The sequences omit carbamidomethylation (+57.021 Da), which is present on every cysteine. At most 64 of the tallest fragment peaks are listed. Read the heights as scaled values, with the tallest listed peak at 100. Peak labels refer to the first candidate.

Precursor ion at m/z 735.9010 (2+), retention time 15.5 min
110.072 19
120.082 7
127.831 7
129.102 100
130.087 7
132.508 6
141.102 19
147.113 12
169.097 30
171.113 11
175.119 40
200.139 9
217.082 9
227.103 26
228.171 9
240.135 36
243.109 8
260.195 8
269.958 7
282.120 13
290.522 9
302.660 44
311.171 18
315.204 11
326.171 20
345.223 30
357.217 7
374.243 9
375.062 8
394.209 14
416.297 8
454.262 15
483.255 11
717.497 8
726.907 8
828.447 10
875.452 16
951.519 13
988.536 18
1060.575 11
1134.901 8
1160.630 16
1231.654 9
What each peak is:
175.119  y1
416.297  y3
875.452  y7
988.536  y8
1160.630  y10
1231.654  y11
169.097  b2
240.135  b3
311.171  b4
483.255  b6
394.209  b5-H2O
141.102  a2
Candidate sequences:
1. PAAATALTQDDLKR	99%
Chemical formula: C62H107N19O22 | Precursor mass error: +2.5 ppm | Cleavages seen: 7 of 13 | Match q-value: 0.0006 | Protein match: ribose-5-phosphate isomerase (LOC100840549, I1H368) | Observed mass: 1469.787 Da | Residues whose order the peaks leave open: P1-A2, T5-A6, T8-D11, L12-K13

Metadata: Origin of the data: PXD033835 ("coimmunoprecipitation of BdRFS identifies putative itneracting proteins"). The biological material was derived from Brachypodium distachyon. Conditions of this sample: material: leaf; health: healthy; extract: co-immunoprecipitation eluate, in-gel trypsin digest. Digestion was done with trypsin. MS instrument: Q Exactive HF | fragmentation: HCD.